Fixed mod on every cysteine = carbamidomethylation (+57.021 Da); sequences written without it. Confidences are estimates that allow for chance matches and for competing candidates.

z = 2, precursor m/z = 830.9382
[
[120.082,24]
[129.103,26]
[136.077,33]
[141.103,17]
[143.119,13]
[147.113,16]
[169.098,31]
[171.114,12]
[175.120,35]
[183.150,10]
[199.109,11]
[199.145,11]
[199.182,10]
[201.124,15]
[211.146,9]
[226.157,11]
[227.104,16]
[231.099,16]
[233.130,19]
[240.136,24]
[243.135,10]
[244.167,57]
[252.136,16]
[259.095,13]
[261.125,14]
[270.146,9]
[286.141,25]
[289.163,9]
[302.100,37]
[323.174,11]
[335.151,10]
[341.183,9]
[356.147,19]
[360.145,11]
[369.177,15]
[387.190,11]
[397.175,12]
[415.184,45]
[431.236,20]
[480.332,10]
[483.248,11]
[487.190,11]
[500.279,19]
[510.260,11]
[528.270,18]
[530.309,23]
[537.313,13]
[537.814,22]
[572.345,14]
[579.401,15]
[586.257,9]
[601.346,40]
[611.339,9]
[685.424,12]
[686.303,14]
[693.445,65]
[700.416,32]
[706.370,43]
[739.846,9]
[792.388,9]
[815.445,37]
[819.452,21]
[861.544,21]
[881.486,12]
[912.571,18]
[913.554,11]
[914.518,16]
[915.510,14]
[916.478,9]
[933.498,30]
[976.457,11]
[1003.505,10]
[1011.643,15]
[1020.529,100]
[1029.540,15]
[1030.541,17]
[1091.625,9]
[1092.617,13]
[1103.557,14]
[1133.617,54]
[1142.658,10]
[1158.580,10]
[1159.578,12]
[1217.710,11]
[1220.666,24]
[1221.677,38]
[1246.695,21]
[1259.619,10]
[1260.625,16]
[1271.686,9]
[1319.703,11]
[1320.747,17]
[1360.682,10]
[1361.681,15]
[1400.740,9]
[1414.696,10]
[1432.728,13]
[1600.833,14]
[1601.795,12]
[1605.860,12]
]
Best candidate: YPEEMVNLLGSALPK
Confidence: probable, 90%
Formula: C75H121N17O23S
Mass error: +4.6 ppm
Share of listed intensity explained: 13%
Backbone bonds with an ion: 7 of 14
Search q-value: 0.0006
Precursor neutral mass: 1659.862 Da
Marked peaks: 129.103 (y1-18), 136.077 (immonium Y), 147.113 (y1), 226.157 (y2-18), 233.130 (a2), 244.167 (y2), 261.125 (b2), 572.345 (y6), 685.424 (y7), 976.457 (b8), 1142.658 (y11), 1271.686 (y12), 1400.740 (y13)

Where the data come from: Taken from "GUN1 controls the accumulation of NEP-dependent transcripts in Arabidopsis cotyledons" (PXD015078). Species sampled: Arabidopsis thaliana. Soluble protein extracts from 6-day-old seedlings grown on plates with or without the plastid translation inhibitor lincomycin were analysed by DDA proteomics to find chloroplast transit peptide fragments. Wild type and gun1 mutants were compared; the runs here are wild type (Col-0) only. The sample: strain: Col-0; genotype: wild type; material: seedlings (cotyledons); treatment: lincomycin; time: 6 days after sowing; extract: soluble protein fraction. Cleavage enzyme: trypsin. The mass spectrometer was Q Exactive.